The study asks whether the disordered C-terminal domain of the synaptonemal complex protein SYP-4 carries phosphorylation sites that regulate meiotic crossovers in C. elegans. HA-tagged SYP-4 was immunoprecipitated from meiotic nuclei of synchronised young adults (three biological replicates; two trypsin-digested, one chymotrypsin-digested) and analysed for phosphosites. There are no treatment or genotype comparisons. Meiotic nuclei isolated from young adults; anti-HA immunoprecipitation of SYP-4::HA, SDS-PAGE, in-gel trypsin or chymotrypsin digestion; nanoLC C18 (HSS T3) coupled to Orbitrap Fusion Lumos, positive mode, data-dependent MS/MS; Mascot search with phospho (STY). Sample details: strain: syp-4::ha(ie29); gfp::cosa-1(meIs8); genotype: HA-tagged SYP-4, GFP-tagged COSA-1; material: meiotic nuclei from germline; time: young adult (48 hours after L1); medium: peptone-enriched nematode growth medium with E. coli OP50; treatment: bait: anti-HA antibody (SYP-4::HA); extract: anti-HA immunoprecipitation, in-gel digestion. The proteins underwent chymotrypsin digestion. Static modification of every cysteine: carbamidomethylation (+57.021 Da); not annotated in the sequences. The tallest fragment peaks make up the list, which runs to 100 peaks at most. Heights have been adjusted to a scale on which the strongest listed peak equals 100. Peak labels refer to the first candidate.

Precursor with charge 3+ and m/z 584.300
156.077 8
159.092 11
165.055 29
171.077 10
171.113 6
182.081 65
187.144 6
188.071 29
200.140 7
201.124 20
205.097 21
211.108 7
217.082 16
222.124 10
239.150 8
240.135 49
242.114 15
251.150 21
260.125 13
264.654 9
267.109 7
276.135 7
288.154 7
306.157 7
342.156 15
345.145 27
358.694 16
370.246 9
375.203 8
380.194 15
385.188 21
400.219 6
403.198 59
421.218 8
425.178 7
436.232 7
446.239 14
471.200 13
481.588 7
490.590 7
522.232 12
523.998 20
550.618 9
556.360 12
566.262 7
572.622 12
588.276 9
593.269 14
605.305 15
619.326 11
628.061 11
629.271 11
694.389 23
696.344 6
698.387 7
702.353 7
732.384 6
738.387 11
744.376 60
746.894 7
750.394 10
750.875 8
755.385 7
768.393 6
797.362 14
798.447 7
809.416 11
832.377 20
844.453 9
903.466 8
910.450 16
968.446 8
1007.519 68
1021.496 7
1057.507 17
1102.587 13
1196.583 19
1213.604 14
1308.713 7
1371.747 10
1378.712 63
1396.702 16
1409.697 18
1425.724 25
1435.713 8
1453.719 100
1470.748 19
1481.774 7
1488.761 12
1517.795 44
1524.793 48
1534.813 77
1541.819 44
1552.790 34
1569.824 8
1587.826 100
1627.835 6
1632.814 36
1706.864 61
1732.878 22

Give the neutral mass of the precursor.
Evaluating 3 × (m/z − 1.00728) gives 1749.878 Da.

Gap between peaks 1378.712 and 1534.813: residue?
Observed 156.101, residue mass 156.101, matched to arginine (R).

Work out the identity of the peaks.
* 182.081 = y_1+
* 217.082 = b_2+
* 421.218 = b_8++
* 550.618 = y_15+++
* 588.276 = b_6+
* 694.389 = y_6+
* 744.376 = b_7+
* 809.416 = y_7+
* 1007.519 = y_9+
* 1057.507 = b_10+
* 1196.583 = b_11-NH3+
* 1213.604 = b_11+
* 1378.712 = y_13+
* 1396.702 = b_13-NH3+
* 1453.719 = b_14-NH3+
* 1470.748 = b_14+
* 1517.795 = y_14-NH3+
* 1534.813 = y_14+
* 1541.819 = a_15+
* 1552.790 = b_15-NH3+
* 1569.824 = b_15+
* 1632.814 = y_15-NH3+

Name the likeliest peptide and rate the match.
TDRSAGRPTDRISGVY
How sure: 0.99